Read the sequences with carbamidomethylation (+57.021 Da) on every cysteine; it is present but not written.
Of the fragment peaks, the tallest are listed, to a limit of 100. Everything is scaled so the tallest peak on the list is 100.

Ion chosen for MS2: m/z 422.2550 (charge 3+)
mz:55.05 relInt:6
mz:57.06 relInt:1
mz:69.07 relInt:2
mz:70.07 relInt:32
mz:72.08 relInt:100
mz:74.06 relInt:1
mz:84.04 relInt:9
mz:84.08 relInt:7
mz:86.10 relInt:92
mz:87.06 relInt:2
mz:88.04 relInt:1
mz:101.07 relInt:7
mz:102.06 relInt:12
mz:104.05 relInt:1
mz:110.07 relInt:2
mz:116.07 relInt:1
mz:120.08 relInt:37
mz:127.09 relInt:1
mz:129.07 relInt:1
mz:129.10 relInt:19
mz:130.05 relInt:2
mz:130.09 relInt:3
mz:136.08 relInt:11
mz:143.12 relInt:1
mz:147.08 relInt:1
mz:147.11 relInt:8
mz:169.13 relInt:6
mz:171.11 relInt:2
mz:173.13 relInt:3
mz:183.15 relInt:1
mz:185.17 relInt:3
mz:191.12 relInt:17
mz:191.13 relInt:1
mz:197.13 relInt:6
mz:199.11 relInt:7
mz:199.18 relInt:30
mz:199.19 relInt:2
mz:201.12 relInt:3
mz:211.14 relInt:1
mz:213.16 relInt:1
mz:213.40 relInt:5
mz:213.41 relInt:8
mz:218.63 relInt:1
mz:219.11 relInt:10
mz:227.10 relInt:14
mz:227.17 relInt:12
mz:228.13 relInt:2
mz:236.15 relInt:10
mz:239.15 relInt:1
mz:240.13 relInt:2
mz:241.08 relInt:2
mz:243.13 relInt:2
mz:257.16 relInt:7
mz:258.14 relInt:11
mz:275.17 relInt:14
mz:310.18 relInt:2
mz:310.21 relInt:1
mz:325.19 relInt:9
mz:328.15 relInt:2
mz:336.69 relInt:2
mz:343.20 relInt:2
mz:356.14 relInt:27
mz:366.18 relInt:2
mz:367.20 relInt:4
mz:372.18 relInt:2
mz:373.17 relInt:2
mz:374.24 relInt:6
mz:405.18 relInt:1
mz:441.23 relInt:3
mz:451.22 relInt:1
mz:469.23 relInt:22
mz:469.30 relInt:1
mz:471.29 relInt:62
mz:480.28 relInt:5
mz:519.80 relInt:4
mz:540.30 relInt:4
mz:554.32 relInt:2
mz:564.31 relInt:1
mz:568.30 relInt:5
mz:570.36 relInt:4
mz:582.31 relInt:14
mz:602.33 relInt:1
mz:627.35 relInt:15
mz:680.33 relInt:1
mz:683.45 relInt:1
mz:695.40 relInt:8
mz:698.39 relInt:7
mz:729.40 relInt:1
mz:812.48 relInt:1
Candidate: IIPEELVPVQK
Assignment confidence: 50%
Close rivals: LIPEELVPVQK [50%]
I/L variants: identical fragment masses.
Observed mass: 1263.743 Da
Fragment ions under the best match:
* 147.11 = y_1
* 74.06 = y_1++
* 275.17 = y_2
* 374.24 = y_3
* 471.29 = y_4
* 236.15 = y_4++
* 570.36 = y_5
* 683.45 = y_6
* 812.48 = y_7
* 519.80 = y_9++
* 227.17 = b_2
* 582.31 = b_5
* 695.40 = b_6
* 129.10 = y_1-H2O
* 130.09 = y_1-NH3
* 257.16 = y_2-H2O
* 258.14 = y_2-NH3
* 564.31 = b_5-H2O
* 199.18 = a_2
* 554.32 = a_5
* 169.13 = int. VP-CO
* 183.15 = int. IP-CO
* 185.17 = int. LV-CO
* 197.13 = int. VP
* 199.11 = int. PE-CO
* 211.14 = int. IP
* 213.16 = int. LV
* 227.10 = int. PE
* 228.13 = int. VQ
* 243.13 = int. EL
* 310.21 = int. LVP
* 325.19 = int. PVQ
* 356.14 = int. PEE
* 372.18 = int. EEL
* 469.23 = int. IPEE
* 568.30 = int. PEELV
* 70.07 = Imm-P
* 72.08 = Imm-V
* 84.04 = Imm-E-H2O
* 84.08 = Imm-K-NH3
* 86.10 = Imm-L/I
* 101.07 = Imm-Q
* 102.06 = Imm-E

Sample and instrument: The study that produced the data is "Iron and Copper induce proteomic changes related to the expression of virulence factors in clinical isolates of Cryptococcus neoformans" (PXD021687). Source organism: Cryptococcus neoformans VNI. Sample details: strain: clinical isolate 2807 (VNI); material: cytoplasmic protein extract of yeast cells; medium: minimal medium. Digestion protease: trypsin. Data acquired on Q Exactive HF.